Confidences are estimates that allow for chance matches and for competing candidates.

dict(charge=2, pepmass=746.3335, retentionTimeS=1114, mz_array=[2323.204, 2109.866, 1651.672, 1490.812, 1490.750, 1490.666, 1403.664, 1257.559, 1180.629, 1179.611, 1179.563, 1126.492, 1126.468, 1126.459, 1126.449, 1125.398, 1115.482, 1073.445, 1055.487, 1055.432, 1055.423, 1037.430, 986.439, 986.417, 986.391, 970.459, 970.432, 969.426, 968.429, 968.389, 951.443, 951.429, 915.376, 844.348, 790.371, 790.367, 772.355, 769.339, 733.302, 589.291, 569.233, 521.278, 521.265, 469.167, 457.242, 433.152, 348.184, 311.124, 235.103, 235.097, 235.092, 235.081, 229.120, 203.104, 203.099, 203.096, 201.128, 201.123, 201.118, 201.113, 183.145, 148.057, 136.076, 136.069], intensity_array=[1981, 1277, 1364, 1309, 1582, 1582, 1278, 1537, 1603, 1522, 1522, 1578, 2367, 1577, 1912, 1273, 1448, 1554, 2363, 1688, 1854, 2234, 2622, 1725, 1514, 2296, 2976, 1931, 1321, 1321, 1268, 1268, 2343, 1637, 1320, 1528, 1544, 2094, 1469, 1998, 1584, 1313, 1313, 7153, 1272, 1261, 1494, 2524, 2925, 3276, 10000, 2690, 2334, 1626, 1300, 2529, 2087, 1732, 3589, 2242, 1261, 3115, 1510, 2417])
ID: DLENDEQAASAISE (prob. 99%)
Calculated mass: 1490.6373 Da
Precursor mass error: +10.2 ppm
Share of listed intensity explained: 26%
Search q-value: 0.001
Source protein: Ragulator complex protein LAMTOR4 (LAMTOR4, Q0VGL1)
Fragment annotation:
| m/z | ion |
|---|---|
| 148.057 | y1 |
| 201.123 | a2 |
| 229.120 | b2 |
| 235.092 | y2 |
| 348.184 | y3 |
| 569.233 | b5-H2O |
| 844.348 | b7 |
| 915.376 | b8 |
| 968.389 | b9-H2O |
| 986.417 | b9 |
| 1055.432 | b10-H2O |
| 1073.445 | b10 |
| 1126.468 | b11-H2O |
| 1257.559 | b12 |

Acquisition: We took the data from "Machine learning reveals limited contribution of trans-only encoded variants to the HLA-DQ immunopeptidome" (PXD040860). This one is from Homo sapiens. Sample conditions: run type: fraction series; strain: IHW09075; material: HLA-homozygous B lymphoblastoid cells; medium: RPMI with 15% fetal bovine serum and sodium pyruvate; extract: HLA-DQ-bound peptides (SPVL3 antibody affinity eluate); fraction: RP-HPLC fraction 19. No digest: the peptides were measured without adding a protease. Mass spectrometer used: TripleTOF 5600.